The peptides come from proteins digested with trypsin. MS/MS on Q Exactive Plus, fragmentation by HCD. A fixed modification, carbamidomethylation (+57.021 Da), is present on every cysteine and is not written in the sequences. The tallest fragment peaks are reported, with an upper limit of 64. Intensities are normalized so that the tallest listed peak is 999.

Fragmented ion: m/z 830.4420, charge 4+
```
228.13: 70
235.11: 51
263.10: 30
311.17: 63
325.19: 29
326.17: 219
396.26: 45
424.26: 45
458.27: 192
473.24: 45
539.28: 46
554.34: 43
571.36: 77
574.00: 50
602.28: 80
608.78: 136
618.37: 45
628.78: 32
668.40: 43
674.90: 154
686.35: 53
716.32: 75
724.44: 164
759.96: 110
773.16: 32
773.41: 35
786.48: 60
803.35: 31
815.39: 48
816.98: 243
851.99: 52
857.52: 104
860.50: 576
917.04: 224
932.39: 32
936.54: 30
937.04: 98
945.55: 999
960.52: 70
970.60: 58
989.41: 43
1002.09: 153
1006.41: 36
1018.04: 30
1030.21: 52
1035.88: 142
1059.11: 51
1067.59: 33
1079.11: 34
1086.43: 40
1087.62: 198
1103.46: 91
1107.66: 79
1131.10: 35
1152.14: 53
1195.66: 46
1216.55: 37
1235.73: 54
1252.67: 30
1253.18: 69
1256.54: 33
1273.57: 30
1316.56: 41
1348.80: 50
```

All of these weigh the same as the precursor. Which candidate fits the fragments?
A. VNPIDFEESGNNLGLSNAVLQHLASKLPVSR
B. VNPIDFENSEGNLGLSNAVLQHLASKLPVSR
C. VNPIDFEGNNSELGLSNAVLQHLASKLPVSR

B. Count of matched b and y ions: 29 for A, 32 for B and 28 for C.

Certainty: firm
Fragment ions: 228.13 = internal NL | 235.11 = internal DF-CO | 263.10 = internal DF | 311.17 = b3 | 325.19 = internal NPI | 326.17 = internal PID | 396.26 = a4 | 424.26 = b4 | 458.27 = y4 | 473.24 = internal PIDF | 539.28 = b5 | 554.34 = y10(2+) | 571.36 = y5 | 574.00 = y16(3+) | 602.28 = internal PIDFE | 618.37 = y11(2+) | 668.40 = y19(3+) | 674.90 = y12(2+) | 686.35 = b6 | 716.32 = internal PIDFEN | 724.44 = y13(2+) | 759.96 = y14(2+) | 786.48 = y7 | 815.39 = b7 | 816.98 = y15(2+) | 851.99 = y16-NH3(2+) | 857.52 = y8 | 860.50 = y16(2+) | 917.04 = y17(2+) | 936.54 = y18-H2O(2+) | 937.04 = y18-NH3(2+) | 945.55 = y18(2+) | 970.60 = y9 | 1002.09 = y19(2+) | 1035.88 = y29(3+) | 1059.11 = y20(2+) | 1079.11 = y21-NH3(2+) | 1087.62 = y21(2+) | 1107.66 = y10 | 1152.14 = y22(2+) | 1195.66 = y23(2+) | 1235.73 = y11 | 1252.67 = y24(2+) | 1253.18 = y24(2+) M+1 | 1316.56 = b12 | 1348.80 = y12